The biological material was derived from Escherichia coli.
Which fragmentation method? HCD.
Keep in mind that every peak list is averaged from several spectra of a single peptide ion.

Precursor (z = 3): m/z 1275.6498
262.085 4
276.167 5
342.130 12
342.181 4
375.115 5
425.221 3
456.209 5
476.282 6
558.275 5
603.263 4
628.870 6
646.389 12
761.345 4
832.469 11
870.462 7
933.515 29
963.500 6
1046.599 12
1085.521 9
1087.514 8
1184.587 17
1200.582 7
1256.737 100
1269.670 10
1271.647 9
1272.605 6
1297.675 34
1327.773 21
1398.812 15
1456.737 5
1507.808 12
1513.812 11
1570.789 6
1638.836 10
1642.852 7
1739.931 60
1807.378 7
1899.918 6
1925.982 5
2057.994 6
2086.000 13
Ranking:
  IVSGDDVDLNRIPIMTC[+57.0215]WPEDAAPLITWGLTVTR (0.99)
Modified residues: carbamidomethylation on C17
Elemental formula: C170H270N44O52S2
Calculated mass: 3823.9277 Da
Order not shown by the fragments: I1-R11, P13-I14, P19-D21, P24-L25, G29-L30, T31-V32, T33-R34
Interpreted peaks: 1256.737: y11 | 1297.675: b12 | 933.515: y8 | 1327.773: y12 | 1184.587: b11 | 1398.812: y13 | 2086.000: b18 | 342.130: internal PED | 1046.599: y9 | 1507.808: b14 | 646.389: y6 | 832.469: y7 | 1269.670: a12 | 1638.836: b15 | 1085.521: y19-NH3++ | 870.462: b16++ | 963.500: y17++ | 628.870: y11++ | 2057.994: a18 | 1899.918: b17 | 476.282: y4 | 375.115: internal SGDD | 276.167: y2 | 262.085: internal TC[+57.0215] | 603.263: internal PIMTC[+57.0215] | 342.181: internal PIM